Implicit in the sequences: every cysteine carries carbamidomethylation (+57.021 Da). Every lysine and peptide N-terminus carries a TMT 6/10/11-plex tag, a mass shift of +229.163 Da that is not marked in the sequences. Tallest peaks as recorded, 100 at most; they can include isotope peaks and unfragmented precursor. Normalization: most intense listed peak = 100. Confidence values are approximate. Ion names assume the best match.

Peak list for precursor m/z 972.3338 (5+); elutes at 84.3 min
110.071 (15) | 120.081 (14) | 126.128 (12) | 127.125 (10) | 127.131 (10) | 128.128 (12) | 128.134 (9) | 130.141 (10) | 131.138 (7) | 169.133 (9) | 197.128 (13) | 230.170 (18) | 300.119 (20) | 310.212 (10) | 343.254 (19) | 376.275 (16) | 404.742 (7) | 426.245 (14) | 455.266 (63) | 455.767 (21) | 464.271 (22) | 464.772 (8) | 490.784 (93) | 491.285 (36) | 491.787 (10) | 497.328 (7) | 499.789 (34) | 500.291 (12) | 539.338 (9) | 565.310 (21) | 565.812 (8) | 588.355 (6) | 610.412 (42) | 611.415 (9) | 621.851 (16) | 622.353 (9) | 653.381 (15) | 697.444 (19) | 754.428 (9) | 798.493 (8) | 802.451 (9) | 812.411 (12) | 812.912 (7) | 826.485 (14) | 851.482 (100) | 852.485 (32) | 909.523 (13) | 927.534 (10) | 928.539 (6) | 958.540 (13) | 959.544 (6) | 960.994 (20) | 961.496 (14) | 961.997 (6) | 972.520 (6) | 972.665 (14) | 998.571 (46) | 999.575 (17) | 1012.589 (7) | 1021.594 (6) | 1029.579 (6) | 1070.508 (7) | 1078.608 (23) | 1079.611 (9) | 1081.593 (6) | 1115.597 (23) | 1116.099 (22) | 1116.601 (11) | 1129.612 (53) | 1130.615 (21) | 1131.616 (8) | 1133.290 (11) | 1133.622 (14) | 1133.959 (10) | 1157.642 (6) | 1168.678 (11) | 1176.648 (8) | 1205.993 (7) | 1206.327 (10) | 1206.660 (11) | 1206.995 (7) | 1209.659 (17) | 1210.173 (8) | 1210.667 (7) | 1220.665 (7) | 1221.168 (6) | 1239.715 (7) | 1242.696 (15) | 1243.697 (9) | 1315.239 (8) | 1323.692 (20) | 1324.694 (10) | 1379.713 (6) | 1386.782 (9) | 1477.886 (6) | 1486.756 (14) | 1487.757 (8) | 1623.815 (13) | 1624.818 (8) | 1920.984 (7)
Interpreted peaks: 376.275 (y(1)), 539.338 (y(2)), 653.381 (y(3)), 754.428 (y(4)), 851.482 (y(5)), 426.245 (y(5) 2+), 1021.594 (y(7)), 1078.608 (y(8)), 1209.659 (y(9)), 1323.692 (y(10)), 1486.756 (y(11)), 1623.815 (y(12)), 812.411 (y(12) 2+), 1920.984 (y(15)), 960.994 (y(15) 2+), 1115.597 (y(18) 2+), 1220.665 (y(20) 2+), 1133.290 (y(27) 3+), 1205.993 (y(29) 3+), 343.254 (b(1)), 497.328 (b(3)), 610.412 (b(4)), 697.444 (b(5)), 826.485 (b(6)), 927.534 (b(7)), 998.571 (b(8)), 1129.612 (b(9)), 1242.696 (b(10)), 909.523 (b(7)-H2O), 798.493 (a(6)), 169.133 (internal PV-CO), 197.128 (internal PV), 310.212 (internal IPV), 588.355 (internal TKE), 110.071 (imm H), 120.081 (imm F), 230.170 (intact tag), 126.128 (reporter ion), 127.125 (reporter ion), 127.131 (reporter ion), 128.128 (reporter ion), 128.134 (reporter ion), 130.141 (reporter ion), 131.138 (reporter ion), 611.415 (b(4) M+1), 812.912 (y(12) 2+ M+1), 852.485 (y(5) M+1), 928.539 (b(7) M+1), 961.496 (y(15) 2+ M+1), 961.997 (y(15) 2+ M+2), 999.575 (b(8) M+1), 1079.611 (y(8) M+1), 1116.099 (y(18) 2+ M+1), 1116.601 (y(18) 2+ M+2), 1130.615 (b(9) M+1), 1131.616 (b(9) M+2), 1133.622 (y(27) 3+ M+1), 1133.959 (y(27) 3+ M+2), 1206.327 (y(29) 3+ M+1), 1206.660 (y(29) 3+ M+2), 1206.995 (y(29) 3+ M+3), 1210.667 (y(9) M+1), 1221.168 (y(20) 2+ M+1), 1243.697 (b(10) M+1), 1324.694 (y(10) M+1), 1487.757 (y(11) M+1), 1624.818 (y(12) M+1)
Ranked matches:
* LPGISETAMIFAGVDVTKEPIPVLPTVHYNMGGIPTNYK (confidence 0.99)
PTMs: only the fixed ones; Theoretical neutral mass: 4856.6469 Da; Precursor error: -2.9 ppm; Share of listed intensity explained: 66%; Backbone bonds with an ion: 24 of 38; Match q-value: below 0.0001; Order not shown by the fragments: P2-G3, F11-A12, G13-E19, P20-I21, P22-L24, P25-V27, G33-I34

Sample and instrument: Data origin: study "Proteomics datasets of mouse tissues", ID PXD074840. Source organism: Mus musculus. The sample: strain: C57BL/6N; sex: male and female mixed in TMT set. Digestion: trypsin. MS/MS on Orbitrap Exploris 240, fragmentation by HCD.